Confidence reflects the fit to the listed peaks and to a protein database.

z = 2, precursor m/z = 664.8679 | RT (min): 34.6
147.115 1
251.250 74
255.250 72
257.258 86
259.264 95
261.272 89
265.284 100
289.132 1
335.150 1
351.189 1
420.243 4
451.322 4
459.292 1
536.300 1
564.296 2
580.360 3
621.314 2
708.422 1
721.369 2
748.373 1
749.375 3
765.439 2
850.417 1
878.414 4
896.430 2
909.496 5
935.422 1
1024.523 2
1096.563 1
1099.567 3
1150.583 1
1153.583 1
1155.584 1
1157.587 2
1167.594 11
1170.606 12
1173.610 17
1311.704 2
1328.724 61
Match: [TMTpro]-DGSGQEK[TMTpro]
Probability: 90%
Lower-ranked matches: none in contention
PTMs: a TMTpro tag on the N-terminus and a TMTpro tag on K7 | Formula: C43[13C]14H95N11[15N]4O20 | Precursor error: -1.2 ppm | Bonds covered: 5 of 6 | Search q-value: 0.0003 | Protein: Ras-related protein R-Ras2 isoform X2 (Rras2, A0A3L7HUC0) | Protein's organism: Cricetulus griseus | Observed mass: 1327.721 Da | Order taken from the database: G2-S3
Assignments:
ion	m/z
b1	420.24
y1	451.32
a3	536.30
b3	564.30
y2	580.36
b4	621.31
y3	708.42
b5	749.38
y4	765.44
a6	850.42
b6	878.41
y6	909.50
p	1328.72

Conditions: Origin (species): Cricetulus griseus. Sample details: run type: fraction series; strain: CHO-K1 GS; material: cells; extract: tryptic peptides, high pH reversed-phase fraction; fraction: fraction 1. Cleavage enzyme: trypsin. Spectra from timsTOF Pro.